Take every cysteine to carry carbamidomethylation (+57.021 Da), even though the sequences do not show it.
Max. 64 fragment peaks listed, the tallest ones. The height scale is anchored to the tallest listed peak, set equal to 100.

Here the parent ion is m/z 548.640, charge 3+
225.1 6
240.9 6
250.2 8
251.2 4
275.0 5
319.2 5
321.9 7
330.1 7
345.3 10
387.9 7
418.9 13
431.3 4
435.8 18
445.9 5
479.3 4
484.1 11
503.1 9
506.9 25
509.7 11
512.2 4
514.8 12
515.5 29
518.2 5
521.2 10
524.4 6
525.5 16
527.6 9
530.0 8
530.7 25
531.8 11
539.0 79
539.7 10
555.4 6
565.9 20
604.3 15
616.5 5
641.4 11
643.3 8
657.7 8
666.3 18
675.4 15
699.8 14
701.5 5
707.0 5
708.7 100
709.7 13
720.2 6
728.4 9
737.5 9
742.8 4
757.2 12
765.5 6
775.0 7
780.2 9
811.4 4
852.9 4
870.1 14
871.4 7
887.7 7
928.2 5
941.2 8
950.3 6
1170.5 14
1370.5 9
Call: VKGEPMDIVADTIKK
Probability correct: 99%
Lower-ranked matches: n/a
Modified residues: none
Explained intensity: 25%
Observed mass: 1642.898 Da
Order taken from the database: V1-K2, G3-D7, D11-I13
Marked peaks: [(275.0, "y2"), (387.9, "y7^2"), (435.8, "b8^2"), (521.2, "b10^2"), (604.3, "y5"), (675.4, "y6"), (699.8, "y13-18^2"), (708.7, "y13^2"), (757.2, "b7")]

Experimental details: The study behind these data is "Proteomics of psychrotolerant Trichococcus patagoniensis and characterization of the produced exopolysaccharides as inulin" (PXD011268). The biological source of the sample is Trichococcus patagoniensis. The enzyme used for digestion was trypsin. These are CID spectra acquired on LTQ Orbitrap. Fragments were measured at unit resolution, so match them within 0.5 m/z.